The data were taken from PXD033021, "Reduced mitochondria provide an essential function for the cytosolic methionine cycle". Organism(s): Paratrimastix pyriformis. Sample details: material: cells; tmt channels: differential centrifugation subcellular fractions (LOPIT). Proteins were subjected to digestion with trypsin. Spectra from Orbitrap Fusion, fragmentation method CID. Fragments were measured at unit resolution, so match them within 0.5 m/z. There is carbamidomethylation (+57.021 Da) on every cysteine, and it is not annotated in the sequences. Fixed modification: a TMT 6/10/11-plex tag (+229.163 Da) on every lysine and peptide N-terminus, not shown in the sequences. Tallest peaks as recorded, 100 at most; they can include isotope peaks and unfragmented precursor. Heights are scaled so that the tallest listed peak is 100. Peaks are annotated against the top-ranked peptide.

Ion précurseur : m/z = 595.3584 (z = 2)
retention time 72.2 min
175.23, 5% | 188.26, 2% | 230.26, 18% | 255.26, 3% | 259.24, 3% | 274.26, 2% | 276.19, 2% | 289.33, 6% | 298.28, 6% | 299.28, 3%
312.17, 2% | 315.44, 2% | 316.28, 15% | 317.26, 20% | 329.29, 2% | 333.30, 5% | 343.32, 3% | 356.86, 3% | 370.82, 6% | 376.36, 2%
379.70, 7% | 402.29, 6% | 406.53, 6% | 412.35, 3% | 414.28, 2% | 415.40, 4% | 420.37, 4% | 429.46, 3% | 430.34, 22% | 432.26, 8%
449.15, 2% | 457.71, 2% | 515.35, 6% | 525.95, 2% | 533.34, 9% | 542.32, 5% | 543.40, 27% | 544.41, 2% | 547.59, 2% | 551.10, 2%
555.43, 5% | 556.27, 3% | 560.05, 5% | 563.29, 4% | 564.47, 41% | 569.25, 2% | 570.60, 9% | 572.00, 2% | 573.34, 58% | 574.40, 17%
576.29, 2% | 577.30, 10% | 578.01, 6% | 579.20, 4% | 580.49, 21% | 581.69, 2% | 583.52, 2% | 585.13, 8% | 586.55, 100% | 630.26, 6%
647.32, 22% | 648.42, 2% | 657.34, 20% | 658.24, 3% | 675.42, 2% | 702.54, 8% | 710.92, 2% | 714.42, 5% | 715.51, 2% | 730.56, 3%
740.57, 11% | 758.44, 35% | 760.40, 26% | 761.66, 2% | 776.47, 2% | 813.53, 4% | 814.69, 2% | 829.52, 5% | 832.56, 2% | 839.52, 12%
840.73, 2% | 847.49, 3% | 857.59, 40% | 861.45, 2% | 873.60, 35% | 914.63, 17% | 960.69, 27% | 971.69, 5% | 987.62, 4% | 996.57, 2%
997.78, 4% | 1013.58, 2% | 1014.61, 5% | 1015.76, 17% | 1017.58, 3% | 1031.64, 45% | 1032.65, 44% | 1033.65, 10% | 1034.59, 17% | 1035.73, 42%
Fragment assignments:
y1	175.23
y2-NH3	259.24
y2	276.19
a1	289.33
y3-NH3	316.28
b1	317.26
y3	333.30
a2	402.29
b2-H2O	412.35
b2	430.34
y4	432.26
y5	533.34
b3	543.40
b3 M+1	544.41
precursor-H2O++	586.55
y6	647.32
y6 M+1	648.42
b4	657.34
b4 M+1	658.24
a5	730.56
b5-H2O	740.57
b5	758.44
y7	760.40
b6-H2O	839.52
b6	857.59
y8	873.60
b7	914.63
a8	987.62
b8	1015.76
Assignment: SLINTVGTR - near certain
Monoisotopic mass: 1188.7029 Da; Error: -0.6 ppm; Protein: t-SNARE coiled-coil homology domain-containing protein (PAPYR_3298, A0ABQ8UV71); Location: 75-83; Organism: Paratrimastix pyriformis